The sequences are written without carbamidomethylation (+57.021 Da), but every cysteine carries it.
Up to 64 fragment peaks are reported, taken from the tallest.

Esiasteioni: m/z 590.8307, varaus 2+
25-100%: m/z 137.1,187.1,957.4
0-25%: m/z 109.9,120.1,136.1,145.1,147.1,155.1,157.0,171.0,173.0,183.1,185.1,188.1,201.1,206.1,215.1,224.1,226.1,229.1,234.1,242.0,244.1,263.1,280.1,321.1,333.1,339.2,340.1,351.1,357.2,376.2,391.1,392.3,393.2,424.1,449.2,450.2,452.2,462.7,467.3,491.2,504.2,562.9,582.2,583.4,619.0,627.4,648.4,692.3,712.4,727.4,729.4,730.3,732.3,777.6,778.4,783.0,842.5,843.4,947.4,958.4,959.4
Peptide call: SK(+8)DIFDQLAK(+8)
How sure: secure
Not ruled out: n/a
Modifications: a heavy SILAC label on K2 and a heavy SILAC label on K10; Chemical formula: C40[13C]12H85N9[15N]4O17; Precursor mass error: -0.2 ppm; Taxon: Homo sapiens
Identified fragments: 155.1 y1; 226.1 y2; 467.3 y4; 729.4 y6; 842.5 y7; 957.4 y8; 224.1 b2; 452.2 b4; 137.1 y1-H2O; 449.2 y4-H2O; 450.2 y4-NH3; 206.1 b2-H2O; 424.1 a4; 339.2 b3 or y3; 120.1 immonium F; 843.4 y7 isotope; 958.4 y8 isotope

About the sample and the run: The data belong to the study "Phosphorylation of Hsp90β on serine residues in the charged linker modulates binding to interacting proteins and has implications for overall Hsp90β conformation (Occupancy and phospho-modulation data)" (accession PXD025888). The sample was obtained from Homo sapiens. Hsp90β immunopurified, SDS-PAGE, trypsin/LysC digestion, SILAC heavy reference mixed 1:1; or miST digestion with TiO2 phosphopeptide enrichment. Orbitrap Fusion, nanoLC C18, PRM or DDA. The mass spectrometer was Orbitrap Fusion. The fragment scans are low resolution (about ±0.5 m/z).